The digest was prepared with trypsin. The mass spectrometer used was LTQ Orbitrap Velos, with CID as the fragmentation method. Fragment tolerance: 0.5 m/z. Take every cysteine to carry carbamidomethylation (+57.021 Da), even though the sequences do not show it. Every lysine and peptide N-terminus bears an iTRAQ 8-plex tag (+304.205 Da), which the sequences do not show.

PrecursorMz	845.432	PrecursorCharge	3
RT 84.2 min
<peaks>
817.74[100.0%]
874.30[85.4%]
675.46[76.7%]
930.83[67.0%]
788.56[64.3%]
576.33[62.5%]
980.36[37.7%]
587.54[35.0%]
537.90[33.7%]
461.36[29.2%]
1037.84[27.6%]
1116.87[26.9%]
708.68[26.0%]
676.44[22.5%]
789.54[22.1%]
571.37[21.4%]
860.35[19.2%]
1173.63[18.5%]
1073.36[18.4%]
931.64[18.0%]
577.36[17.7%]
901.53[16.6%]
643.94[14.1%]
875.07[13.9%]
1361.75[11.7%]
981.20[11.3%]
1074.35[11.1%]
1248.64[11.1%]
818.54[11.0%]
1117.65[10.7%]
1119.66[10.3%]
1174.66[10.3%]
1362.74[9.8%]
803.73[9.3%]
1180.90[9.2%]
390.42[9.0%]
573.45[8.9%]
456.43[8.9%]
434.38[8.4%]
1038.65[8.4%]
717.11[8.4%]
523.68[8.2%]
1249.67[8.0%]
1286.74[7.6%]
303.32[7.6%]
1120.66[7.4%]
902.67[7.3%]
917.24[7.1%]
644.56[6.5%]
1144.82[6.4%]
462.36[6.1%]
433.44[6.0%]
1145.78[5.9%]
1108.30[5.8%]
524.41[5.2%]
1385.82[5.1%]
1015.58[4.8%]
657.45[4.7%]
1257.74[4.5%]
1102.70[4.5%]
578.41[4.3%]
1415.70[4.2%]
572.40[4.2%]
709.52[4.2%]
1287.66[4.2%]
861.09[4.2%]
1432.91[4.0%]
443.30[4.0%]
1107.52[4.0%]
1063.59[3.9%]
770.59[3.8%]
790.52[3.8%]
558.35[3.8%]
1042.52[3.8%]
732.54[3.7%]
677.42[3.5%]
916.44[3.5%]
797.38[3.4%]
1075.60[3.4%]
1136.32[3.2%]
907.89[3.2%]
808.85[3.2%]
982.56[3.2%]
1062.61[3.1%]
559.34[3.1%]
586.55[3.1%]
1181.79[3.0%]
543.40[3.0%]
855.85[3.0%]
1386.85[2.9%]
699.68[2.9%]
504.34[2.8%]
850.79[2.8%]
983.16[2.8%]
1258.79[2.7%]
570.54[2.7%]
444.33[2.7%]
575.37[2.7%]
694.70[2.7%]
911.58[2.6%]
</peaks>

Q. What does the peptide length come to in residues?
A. 19 residues long.

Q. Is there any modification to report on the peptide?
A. Yes, specifically dioxidation on W10.

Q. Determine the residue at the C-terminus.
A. Arginine, written R.

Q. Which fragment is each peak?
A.
* 303.32 = y3 +GAR
* 461.36 = y5 +AS
* 576.33 = y6 +D
* 675.46 = y7 +V
* 788.56 = y8 +L
* 901.53 = y9 +L
* 1119.66 = y10 +W(diox)
* 1248.64 = y11 +E
* 1361.75 = y12 +L
* 982.56 = y17++
* 434.38 = b1 +E
* 571.37 = b2 +H
* 797.38 = b4 +PE
* 911.58 = b5 +N
* 456.43 = b5++
* 537.90 = b6++ +Y
* 1173.63 = b7 +V
* 587.54 = b7++
* 1286.74 = b8 +L
* 643.94 = b8++
* 1415.70 = b9 +E
* 708.68 = b9++
* 817.74 = b10++ +W(diox)
* 874.30 = b11++ +L
* 930.83 = b12++ +L
* 980.36 = b13++ +V
* 1037.84 = b14++ +D
* 1073.36 = b15++ +A
* 1116.87 = b16++ +S
* 1180.90 = b18++ +GA
* 443.30 = y5-H2O
* 558.35 = y6-H2O
* 657.45 = y7-H2O
* 543.40 = a2
* 390.42 = y4 or b4-H2O++
* 462.36 = y5 isotope
* 572.40 = b2 isotope
* 577.36 = y6 isotope
* 676.44 = y7 isotope
* 789.54 = y8 isotope
* 902.67 = y9 isotope
* 1120.66 = y10 isotope
* 1174.66 = b7 isotope
* 1249.67 = y11 isotope
* 1287.66 = b8 isotope
* 1362.74 = y12 isotope

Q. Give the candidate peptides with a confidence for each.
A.
1. EHPENYVLEW(diox)LLVDASGAR (very likely)

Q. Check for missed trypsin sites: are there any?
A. None were missed.